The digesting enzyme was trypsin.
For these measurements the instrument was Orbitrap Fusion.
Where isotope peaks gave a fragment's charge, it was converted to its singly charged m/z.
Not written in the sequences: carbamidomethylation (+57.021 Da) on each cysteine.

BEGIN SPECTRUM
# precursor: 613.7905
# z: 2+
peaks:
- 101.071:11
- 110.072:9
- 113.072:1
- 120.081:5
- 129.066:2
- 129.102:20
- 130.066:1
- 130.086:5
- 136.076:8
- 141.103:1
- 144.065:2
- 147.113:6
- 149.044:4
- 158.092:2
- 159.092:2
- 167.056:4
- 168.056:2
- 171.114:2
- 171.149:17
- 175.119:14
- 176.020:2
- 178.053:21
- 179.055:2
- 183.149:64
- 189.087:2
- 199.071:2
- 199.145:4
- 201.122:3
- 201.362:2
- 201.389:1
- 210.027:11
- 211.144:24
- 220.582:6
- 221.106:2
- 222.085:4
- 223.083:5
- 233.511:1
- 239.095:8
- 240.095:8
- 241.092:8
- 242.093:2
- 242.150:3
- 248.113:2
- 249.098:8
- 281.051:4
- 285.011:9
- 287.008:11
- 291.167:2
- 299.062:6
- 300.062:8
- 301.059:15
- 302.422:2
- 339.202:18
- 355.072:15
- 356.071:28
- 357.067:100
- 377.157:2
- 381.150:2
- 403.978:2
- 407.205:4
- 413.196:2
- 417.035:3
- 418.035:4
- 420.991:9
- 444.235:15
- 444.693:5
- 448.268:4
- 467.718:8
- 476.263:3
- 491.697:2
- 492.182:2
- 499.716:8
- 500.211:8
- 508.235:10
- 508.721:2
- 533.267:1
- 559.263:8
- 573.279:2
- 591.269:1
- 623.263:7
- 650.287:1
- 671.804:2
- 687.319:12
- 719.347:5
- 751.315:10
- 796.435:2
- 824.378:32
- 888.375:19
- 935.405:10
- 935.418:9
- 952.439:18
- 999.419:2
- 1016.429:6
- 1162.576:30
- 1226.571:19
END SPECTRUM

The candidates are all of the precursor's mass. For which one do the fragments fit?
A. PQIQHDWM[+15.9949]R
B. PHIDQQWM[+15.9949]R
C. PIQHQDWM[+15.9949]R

Choose C, PIQHQDWM[+15.9949]R. The b and y ions that match come to 7 for A, 3 for B and 12 for C.

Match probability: 0.85
Lower-ranked matches: PIQHQDW[+15.9949]MR [0.15]
Labelled peaks for the first candidate:
175.12 → y1 +R
508.24 → y3 +WM[+15.9949]
623.26 → y4 +D
751.32 → y5 +Q
888.38 → y6 +H
444.69 → y6 2+
1016.43 → y7 +Q
508.72 → y7 2+
211.14 → b2 +PI
339.20 → b3 +Q
476.26 → b4 +H
719.35 → b6 +QD
158.09 → y1-NH3
444.24 → y3-CH4SO
559.26 → y4-CH4SO
687.32 → y5-CH4SO
824.38 → y6-CH4SO
952.44 → y7-CH4SO
999.42 → y7-NH3
499.72 → y7-H2O 2+
500.21 → y7-NH3 2+
183.15 → a2
448.27 → a4
1226.57 → p
381.15 → int(HQD)
101.07 → immonium Q
110.07 → immonium H
159.09 → immonium W